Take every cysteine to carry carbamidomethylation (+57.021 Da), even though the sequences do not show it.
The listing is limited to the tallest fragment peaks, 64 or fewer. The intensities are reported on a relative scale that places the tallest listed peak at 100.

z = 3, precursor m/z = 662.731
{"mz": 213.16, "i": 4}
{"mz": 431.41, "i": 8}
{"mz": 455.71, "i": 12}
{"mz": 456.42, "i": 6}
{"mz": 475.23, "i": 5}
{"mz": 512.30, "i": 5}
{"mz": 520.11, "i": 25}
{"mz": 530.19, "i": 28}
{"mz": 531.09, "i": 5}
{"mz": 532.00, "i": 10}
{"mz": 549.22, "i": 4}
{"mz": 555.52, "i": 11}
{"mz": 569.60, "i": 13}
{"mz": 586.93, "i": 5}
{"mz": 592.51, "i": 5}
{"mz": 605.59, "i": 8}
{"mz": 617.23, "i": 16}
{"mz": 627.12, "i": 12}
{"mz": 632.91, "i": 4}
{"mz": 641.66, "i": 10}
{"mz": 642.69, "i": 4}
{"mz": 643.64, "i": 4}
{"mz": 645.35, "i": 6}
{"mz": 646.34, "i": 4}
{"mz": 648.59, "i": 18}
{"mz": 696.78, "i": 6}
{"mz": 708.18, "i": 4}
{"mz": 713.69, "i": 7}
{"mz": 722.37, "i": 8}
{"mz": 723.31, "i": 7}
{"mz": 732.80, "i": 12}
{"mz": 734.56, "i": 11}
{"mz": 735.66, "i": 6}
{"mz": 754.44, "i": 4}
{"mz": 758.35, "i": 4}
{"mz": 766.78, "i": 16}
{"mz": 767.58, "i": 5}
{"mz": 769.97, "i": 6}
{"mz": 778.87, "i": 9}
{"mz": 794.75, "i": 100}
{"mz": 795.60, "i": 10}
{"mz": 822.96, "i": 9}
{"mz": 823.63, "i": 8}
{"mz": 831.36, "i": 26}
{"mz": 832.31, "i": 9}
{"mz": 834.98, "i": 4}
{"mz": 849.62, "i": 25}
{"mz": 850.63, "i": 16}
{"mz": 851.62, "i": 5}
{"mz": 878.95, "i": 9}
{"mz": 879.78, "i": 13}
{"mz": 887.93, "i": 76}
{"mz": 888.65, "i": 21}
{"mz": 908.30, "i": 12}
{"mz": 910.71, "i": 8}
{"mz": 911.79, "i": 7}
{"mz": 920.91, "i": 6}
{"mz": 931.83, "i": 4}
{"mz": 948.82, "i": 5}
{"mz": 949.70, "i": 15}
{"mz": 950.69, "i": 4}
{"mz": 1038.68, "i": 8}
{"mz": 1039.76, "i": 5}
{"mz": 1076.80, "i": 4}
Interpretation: VLLESVLRQVDGFVIK[Carbamyl]K
Estimated probability: 90%
Intensity explained: 42%
Protein match: Aconitate hydratase A (citB, P09339)
Position in protein: 51-67
Taxon: Bacillus subtilis
Order not shown by the fragments: V1-L2, S5-V6, G12-V14, I15-K16
Annotation: 431.41 = y3, 734.56 = y6, 849.62 = y7, 948.82 = y8, 1076.80 = y9, 617.23 = y10^2+, 766.78 = y13^2+, 831.36 = y14^2+, 887.93 = y15^2+, 213.16 = b2, 641.66 = b6, 754.44 = b7, 910.71 = b8, 1038.68 = b9, 520.11 = b9^2+, 569.60 = b10^2+, 627.12 = b11^2+, 778.87 = b14^2+, 920.91 = b16^2+, 642.69 = b6 13C, 735.66 = y6 13C, 850.63 = y7 13C, 1039.76 = b9 13C

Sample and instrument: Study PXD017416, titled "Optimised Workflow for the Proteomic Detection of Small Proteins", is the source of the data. Sample origin: Bacillus subtilis subsp. subtilis str. 168. Sample conditions: strain: 168 trp+; material: cells; extract: Lys-C digest; method: LTQ Orbitrap Elite, CID. The fragments were produced by CID. The fragment scans are low resolution (about ±0.5 m/z).